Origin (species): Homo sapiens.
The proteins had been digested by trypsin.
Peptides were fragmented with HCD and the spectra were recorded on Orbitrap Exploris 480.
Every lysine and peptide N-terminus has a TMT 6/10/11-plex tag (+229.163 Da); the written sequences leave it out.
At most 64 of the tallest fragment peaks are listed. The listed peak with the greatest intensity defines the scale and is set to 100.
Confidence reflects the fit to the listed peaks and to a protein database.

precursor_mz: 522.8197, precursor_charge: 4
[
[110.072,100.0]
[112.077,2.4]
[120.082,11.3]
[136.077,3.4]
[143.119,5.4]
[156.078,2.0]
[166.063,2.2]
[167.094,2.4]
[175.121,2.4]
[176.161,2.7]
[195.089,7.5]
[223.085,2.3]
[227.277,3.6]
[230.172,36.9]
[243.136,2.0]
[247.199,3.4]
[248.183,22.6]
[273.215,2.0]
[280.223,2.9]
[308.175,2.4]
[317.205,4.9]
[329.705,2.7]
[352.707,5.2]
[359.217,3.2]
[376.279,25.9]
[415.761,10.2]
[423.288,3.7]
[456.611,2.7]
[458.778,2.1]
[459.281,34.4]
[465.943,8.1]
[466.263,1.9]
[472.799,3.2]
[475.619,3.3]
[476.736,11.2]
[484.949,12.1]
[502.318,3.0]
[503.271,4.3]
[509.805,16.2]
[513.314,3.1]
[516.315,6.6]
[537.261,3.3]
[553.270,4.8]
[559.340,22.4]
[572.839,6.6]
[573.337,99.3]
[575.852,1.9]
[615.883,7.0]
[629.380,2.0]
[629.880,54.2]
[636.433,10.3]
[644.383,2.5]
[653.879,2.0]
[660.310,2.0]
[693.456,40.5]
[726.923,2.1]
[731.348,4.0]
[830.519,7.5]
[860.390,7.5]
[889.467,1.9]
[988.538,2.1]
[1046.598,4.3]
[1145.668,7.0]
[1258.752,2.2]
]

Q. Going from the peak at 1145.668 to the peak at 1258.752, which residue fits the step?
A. Delta = 113.084; match: leucine or isoleucine (L/I) (residue mass 113.084).

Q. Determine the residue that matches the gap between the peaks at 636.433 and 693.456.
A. Spacing 57.023 -> glycine (G), residue mass 57.021.

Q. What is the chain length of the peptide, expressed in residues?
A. 12 amino acid residues.

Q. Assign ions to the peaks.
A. 376.279: y_1; 636.433: y_3; 693.456: y_4; 830.519: y_5; 415.761: y_5++; 459.281: b_4++; 1046.598: b_5; 1145.668: b_6; 573.337: b_6++; 1258.752: b_7; 629.880: b_7++; 465.943: b_8+++; 726.923: b_9++; 484.949: b_9+++; 167.094: internal-HG-CO; 195.089: internal-HG; 308.175: internal-IHG; 110.072: imm H; 120.082: imm F; 230.172: cleaved tag

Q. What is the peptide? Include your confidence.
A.
  KTNDEVIHGIFK (confidence 0.99)

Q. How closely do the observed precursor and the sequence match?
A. Calculated m/z: 522.8160; error: +7.1 ppm.

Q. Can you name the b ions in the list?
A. b4, b5, b6, b7, b8 and b9.

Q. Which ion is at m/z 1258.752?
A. What appears at m/z 1258.752 is b_7, namely the first 7 residues (KTNDEVI), charge 1+.

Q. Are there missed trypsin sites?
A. Cleavage did not occur after K1; the total is 1.